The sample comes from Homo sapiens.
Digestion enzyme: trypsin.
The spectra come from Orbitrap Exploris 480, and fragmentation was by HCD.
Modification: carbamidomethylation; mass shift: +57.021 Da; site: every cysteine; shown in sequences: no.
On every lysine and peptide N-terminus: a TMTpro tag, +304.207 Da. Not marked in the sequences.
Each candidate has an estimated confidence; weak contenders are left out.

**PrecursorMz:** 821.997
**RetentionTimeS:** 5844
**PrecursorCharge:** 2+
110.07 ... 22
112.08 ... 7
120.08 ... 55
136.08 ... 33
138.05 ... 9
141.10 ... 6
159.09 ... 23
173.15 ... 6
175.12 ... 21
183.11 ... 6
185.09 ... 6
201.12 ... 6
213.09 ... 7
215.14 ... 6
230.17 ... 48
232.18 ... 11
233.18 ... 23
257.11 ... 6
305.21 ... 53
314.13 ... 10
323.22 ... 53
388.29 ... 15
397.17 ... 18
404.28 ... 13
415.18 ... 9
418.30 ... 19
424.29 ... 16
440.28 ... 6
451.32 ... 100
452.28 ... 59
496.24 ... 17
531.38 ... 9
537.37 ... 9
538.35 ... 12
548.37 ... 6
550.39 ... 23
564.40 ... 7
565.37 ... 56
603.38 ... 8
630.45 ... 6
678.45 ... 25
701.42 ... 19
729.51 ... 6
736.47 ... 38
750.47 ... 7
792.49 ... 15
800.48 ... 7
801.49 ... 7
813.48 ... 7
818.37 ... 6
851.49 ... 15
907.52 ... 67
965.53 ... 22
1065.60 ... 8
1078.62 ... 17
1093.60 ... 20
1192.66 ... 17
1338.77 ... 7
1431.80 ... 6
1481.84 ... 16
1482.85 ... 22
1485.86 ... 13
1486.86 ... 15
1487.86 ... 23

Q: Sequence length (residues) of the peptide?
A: The peptide has 8 residues.

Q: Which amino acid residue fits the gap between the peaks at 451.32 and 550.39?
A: The gap equals 99.07 and corresponds to valine (V), which has a residue mass of 99.07.

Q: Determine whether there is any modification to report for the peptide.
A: No reportable modification.

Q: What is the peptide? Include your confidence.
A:
1. FIINDWVK - 90%

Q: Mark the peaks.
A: 120.08 imm F, 159.09 imm W, 305.21 intact tag, 424.29 a1+, 451.32 y1+, 452.28 b1+, 537.37 a2+, 550.39 y2+, 565.37 b2+, 678.45 b3+, 736.47 y3+, 792.49 b4+, 813.48 prec-NH3++, 851.49 y4+, 907.52 b5+, 965.53 y5+, 1065.60 a6+, 1078.62 y6+, 1093.60 b6+, 1192.66 b7+

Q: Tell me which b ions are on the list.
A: b1, b2, b3, b4, b5, b6 and b7.

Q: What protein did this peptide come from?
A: Plasminogen activator inhibitor 1 (SERPINE1, P05121), residues 157 to 164.

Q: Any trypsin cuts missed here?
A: No site was missed.

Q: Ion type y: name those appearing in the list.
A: y1, y2, y3, y4, y5 and y6.